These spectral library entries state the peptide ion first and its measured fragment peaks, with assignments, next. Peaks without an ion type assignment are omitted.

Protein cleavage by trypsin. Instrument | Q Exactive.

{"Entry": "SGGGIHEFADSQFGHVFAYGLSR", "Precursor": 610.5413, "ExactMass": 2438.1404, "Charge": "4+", "ions": [[110.071, 88, "immonium H"], [117.066, 43, "a2"], [120.081, 84, "immonium F"], [136.075, 46, "immonium Y"], [145.060, 45, "b2"], [175.118, 28, "y1"], [202.079, 8, "b3"], [432.254, 36, "y4"], [525.278, 29, "y9(2+)"], [595.321, 16, "y5"], [666.359, 16, "y6"], [813.429, 100, "y7"], [901.423, 13, "y16(2+)"], [912.487, 46, "y8"], [965.955, 10, "y17(2+)"], [1049.542, 10, "y9"]]}
Confidence: 0.99

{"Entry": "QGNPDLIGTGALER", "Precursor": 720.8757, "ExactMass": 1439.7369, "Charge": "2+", "ions": [[101.071, 4, "a1"], [168.076, 15, "b2-18"], [169.061, 14, "b2-17"], [172.071, 3, "int(GN)"], [175.119, 14, "y1"], [186.087, 24, "b2"], [212.102, 3, "int(NP)"], [213.087, 18, "int(PD)"], [282.119, 14, "b3-18"], [283.103, 31, "b3-17"], [300.129, 30, "b3"], [326.171, 16, "int(PDL)"], [380.157, 3, "b4-17"], [440.210, 3, "int(NPDL)"], [494.197, 8, "b5-18"], [495.183, 33, "b5-17"], [545.308, 13, "y5"], [571.312, 3, "y11(2+)"], [607.287, 3, "b6-18"], [608.268, 7, "b6-17"], [646.348, 9, "y6"], [686.351, 3, "y7-17"], [703.372, 100, "y7"], [711.872, 22, "p-18(2+)"], [712.367, 28, "p-17(2+)"], [816.457, 51, "y8"], [929.539, 32, "y9"], [1044.564, 12, "y10"], [1141.620, 71, "y11"]]}
Confidence: 0.99